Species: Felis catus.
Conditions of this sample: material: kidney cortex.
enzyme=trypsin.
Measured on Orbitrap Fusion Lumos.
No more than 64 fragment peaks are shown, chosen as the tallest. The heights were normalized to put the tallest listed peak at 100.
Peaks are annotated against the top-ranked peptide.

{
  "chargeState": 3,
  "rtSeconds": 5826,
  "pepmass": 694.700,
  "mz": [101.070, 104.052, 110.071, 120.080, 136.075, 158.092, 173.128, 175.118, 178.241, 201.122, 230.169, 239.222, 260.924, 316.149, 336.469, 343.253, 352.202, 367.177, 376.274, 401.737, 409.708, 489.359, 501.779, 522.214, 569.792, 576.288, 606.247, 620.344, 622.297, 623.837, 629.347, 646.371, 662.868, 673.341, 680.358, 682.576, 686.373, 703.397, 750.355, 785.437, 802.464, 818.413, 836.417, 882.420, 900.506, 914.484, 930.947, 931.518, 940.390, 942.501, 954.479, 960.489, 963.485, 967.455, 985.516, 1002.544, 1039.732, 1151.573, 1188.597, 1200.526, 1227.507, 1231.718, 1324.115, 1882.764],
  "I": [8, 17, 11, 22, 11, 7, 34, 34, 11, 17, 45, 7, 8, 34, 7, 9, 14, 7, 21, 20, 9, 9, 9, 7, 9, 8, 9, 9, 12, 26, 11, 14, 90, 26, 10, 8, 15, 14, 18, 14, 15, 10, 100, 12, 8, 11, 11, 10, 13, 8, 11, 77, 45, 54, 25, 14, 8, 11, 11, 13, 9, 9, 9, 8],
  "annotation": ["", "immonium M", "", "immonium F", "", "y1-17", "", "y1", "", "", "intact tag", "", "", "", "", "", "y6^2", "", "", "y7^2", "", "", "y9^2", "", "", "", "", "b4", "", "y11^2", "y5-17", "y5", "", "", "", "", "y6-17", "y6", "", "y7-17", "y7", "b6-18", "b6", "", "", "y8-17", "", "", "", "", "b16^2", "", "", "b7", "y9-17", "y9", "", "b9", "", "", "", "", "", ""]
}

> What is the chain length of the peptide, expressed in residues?
Peptide length = 17 residues.

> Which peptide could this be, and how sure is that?
(tmt)-STTTTDMIAEVGPAFRR
Estimated confidence: near certain, 99%
Alternatives: -

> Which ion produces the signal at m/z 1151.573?
Ion: b9. m/z: 1151.573. Corresponds to the first 9 residues (STTTTDMIA), charge 1+.

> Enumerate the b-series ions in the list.
b4, b6, b7, b9 and b16.